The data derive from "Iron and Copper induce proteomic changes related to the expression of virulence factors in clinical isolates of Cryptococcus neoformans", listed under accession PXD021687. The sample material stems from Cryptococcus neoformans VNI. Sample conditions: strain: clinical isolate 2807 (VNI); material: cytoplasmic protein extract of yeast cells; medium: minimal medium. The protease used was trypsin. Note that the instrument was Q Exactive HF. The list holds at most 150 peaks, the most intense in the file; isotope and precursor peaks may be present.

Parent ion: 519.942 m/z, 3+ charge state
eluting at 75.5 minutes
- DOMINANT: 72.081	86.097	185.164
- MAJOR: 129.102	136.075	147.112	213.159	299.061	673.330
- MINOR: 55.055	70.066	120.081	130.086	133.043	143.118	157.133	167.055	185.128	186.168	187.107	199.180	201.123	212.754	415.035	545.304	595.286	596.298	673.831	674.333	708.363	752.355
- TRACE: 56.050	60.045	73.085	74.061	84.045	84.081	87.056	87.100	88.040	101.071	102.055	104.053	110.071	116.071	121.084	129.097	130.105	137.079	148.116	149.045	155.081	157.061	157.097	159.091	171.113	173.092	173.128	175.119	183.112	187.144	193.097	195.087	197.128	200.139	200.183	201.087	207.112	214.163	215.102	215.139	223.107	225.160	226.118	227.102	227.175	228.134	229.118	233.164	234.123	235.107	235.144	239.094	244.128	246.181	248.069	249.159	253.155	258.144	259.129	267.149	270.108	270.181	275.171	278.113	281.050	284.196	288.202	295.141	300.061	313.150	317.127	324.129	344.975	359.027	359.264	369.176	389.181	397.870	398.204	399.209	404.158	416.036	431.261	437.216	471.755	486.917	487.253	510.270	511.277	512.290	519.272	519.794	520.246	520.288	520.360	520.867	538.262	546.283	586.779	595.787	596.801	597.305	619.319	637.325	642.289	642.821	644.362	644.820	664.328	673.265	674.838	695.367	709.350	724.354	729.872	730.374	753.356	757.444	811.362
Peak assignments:
- y1, 147.112
- y1^2, 74.061
- y2, 246.181
- y3, 359.264
- y8^2, 471.755
- y10^2, 595.286
- y11^2, 644.820
- y12^2, 673.330
- y13^2, 729.872
- y13^3, 486.917
- b2, 213.159
- b3, 270.181
- y1-18, 129.102
- y1-17, 130.086
- y10-17^2, 586.779
- y12-18^2, 664.328
- a2, 185.164
- LG-28 internal, 143.118
- GV internal, 157.097
- LG internal, 171.113
- DL-28 internal, 201.123
- SF-28 internal, 207.112
- DL internal, 229.118
- SF internal, 235.107
- C[+57.0215]S internal, 248.069
- GVC[+57.0215] internal, 317.127
- GVC[+57.0215]S internal, 404.158
- S immonium, 60.045
- P immonium, 70.066
- V immonium, 72.081
- K-17 immonium, 84.081
- L/I immonium, 86.097
- D immonium, 88.040
- H immonium, 110.071
- F immonium, 120.081
- C(cam) immonium, 133.043
- V immonium iso1, 73.085
- L/I immonium iso1, 87.100
- F immonium iso1, 121.084
- y1-18 iso1, 130.105
- y1 iso1, 148.116
- a2 iso1, 186.168
- b2 iso1, 214.163
- y13^3 iso1, 487.253
- y10^2 iso1, 595.787
- y12^2 iso1, 673.831
- y12^2 iso2, 674.333
- y12^2 iso3, 674.838
- y13^2 iso1, 730.374
Top hit: VLGVC[+57.0215]SPHSFDLVK
Confidence in the match: 99%
Formula: C70H112N18O20S
Theoretical neutral mass: 1556.8021 Da
Intensity explained: 62%
Backbone bonds with an ion: 8 of 13
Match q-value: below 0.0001
Measured neutral mass: 1556.804 Da